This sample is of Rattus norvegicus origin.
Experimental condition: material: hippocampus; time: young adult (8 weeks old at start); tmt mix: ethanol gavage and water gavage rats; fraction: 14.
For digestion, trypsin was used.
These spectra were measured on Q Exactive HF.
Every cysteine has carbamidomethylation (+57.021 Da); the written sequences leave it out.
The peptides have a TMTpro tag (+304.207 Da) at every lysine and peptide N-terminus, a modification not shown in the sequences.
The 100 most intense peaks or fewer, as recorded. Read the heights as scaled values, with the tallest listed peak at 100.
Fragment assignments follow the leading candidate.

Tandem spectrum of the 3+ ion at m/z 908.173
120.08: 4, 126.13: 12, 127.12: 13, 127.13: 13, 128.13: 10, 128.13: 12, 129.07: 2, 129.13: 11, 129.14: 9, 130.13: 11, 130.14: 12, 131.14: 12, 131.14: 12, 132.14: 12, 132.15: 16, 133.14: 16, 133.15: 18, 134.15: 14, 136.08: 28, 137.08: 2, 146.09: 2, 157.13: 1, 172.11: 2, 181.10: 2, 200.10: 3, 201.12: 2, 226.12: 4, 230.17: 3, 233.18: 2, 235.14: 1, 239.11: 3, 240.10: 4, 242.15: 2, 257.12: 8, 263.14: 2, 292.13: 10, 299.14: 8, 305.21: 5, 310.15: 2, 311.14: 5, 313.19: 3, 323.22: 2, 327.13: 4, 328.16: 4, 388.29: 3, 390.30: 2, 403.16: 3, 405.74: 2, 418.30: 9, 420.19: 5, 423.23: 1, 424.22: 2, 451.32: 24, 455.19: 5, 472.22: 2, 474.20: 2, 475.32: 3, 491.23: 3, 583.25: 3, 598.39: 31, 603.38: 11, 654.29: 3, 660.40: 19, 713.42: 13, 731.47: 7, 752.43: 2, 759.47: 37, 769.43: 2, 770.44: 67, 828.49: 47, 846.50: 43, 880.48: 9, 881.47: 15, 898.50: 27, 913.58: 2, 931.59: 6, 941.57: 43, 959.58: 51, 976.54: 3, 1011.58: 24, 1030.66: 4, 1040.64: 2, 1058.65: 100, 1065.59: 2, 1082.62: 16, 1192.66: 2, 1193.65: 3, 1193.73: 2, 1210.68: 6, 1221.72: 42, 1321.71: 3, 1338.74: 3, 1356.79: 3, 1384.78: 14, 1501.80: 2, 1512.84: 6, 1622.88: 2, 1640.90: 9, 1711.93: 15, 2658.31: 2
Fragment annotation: 451.32 [y1]; 598.39 [y2]; 713.42 [y3]; 770.44 [y4]; 898.50 [y5]; 1011.58 [y6]; 1082.62 [y7]; 1210.68 [y8]; 1338.74 [y9]; 1501.80 [y10]; 418.30 [b1]; 475.32 [b2]; 603.38 [b3]; 660.40 [b4]; 759.47 [b5]; 846.50 [b6]; 959.58 [b7]; 1058.65 [b8]; 1221.72 [b9]; 1384.78 [b10]; 1512.84 [b11]; 1640.90 [b12]; 1711.93 [b13]; 752.43 [y4-18]; 880.48 [y5-18]; 881.47 [y5-17]; 1065.59 [y7-17]; 1192.66 [y8-18]; 1193.65 [y8-17]; 1321.71 [y9-17]; 828.49 [b6-18]; 941.57 [b7-18]; 1040.64 [b8-18]; 1622.88 [b12-18]; 390.30 [a1]; 731.47 [a5]; 931.59 [a7]; 1030.66 [a8]; 1193.73 [a9]; 1356.79 [a10]; 172.11 [QA-28 internal]; 200.10 [QA internal]; 201.12 [SL internal]; 235.14 [VY-28 internal]; 242.15 [LQ internal]; 257.12 [QQ internal]; 263.14 [VY internal]; 292.13 [YQ internal]; 299.14 [YY-28 internal]; 313.19 [QAL internal]; 327.13 [YY internal]; 328.16 [QQA internal]; 420.19 [YQQ internal]; 455.19 [YYQ internal]; 491.23 [YQQA internal]; 583.25 [YYQQ internal]; 120.08 [Imm-F]; 136.08 [Imm-Y]; 305.21 [intact tag]; 126.13 [reporter ion]; 127.12 [reporter ion]; 127.13 [reporter ion]; 128.13 [reporter ion]; 128.13 [reporter ion]; 129.13 [reporter ion]; 129.14 [reporter ion]; 130.13 [reporter ion]; 130.14 [reporter ion]; 131.14 [reporter ion]; 131.14 [reporter ion]; 132.14 [reporter ion]; 132.15 [reporter ion]; 133.14 [reporter ion]; 133.15 [reporter ion]; 134.15 [reporter ion]; 137.08 [Imm-Y M+1]
Ranked matches: {"LGQGVSLVYYQQALQGDFK": "very high"}
PTMs: only the fixed ones; Monoisotopic mass: 2721.4987 Da; Taxon: Rattus norvegicus; Precursor neutral mass: 2721.497 Da